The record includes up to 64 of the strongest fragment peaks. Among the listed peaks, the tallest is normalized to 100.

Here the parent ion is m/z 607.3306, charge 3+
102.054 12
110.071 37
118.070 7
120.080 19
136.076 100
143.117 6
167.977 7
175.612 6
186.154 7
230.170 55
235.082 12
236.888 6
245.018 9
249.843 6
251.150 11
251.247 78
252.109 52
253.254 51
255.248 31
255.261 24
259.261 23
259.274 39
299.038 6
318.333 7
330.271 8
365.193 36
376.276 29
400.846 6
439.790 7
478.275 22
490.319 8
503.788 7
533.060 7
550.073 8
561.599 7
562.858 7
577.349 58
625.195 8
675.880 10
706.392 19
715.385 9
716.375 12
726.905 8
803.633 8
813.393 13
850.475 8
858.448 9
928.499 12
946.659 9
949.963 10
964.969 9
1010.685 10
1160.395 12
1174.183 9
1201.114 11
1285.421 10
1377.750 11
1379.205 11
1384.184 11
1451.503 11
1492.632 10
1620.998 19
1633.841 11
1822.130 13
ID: NHLIVSSSYLESNK[+229.1629]
Assignment confidence: 0.99
PTMs: a TMT 6/10/11-plex tag on K14
Calculated mass: 1818.9679 Da
Mass error: +1.2 ppm
Intensity explained: 39%
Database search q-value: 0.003
Protein: Gastric intrinsic factor (MGAL_10B052273, A0A8B6DXW2)
Protein's organism: Mytilus galloprovincialis
Neutral mass: 1818.970 Da
Order not fixed by the main ion series: N1-H2, S6-L10, E11-S12
Marked peaks:
102.054 12 Imm-E
110.071 37 Imm-H
118.070 7 ?
120.080 19 ?
136.076 100 Imm-Y
143.117 6 ?
167.977 7 ?
175.612 6 ?
186.154 7 ?
230.170 55 whole tag
235.082 12 b2-NH3
236.888 6 ?
245.018 9 ?
249.843 6 ?
251.150 11 ?
251.247 78 ?
252.109 52 b2
253.254 51 ?
255.248 31 ?
255.261 24 ?
259.261 23 ?
259.274 39 ?
299.038 6 ?
318.333 7 ?
330.271 8 ?
365.193 36 b3
376.276 29 y1
400.846 6 ?
439.790 7 ?
478.275 22 b4
490.319 8 y2
503.788 7 ?
533.060 7 ?
550.073 8 ?
561.599 7 ?
562.858 7 ?
577.349 58 b5
625.195 8 ?
675.880 10 ?
706.392 19 y4
715.385 9 ?
716.375 12 ?
726.905 8 ?
803.633 8 ?
813.393 13 ?
850.475 8 ?
858.448 9 ?
928.499 12 ?
946.659 9 ?
949.963 10 ?
964.969 9 ?
1010.685 10 ?
1160.395 12 ?
1174.183 9 ?
1201.114 11 ?
1285.421 10 ?
1377.750 11 ?
1379.205 11 ?
1384.184 11 ?
1451.503 11 ?
1492.632 10 ?
1620.998 19 ?
1633.841 11 ?
1822.130 13 ?

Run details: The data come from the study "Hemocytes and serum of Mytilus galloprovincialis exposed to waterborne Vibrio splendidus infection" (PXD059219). Origin (species): Mytilus galloprovincialis. Conditions of this sample: run type: fraction series; material: hemocytes; tmt mix: 5 control and 5 Vibrio splendidus infected pools; fraction: high pH fraction 4. Proteins were subjected to digestion with trypsin. The experiment used LTQ Orbitrap Elite as its mass spectrometer.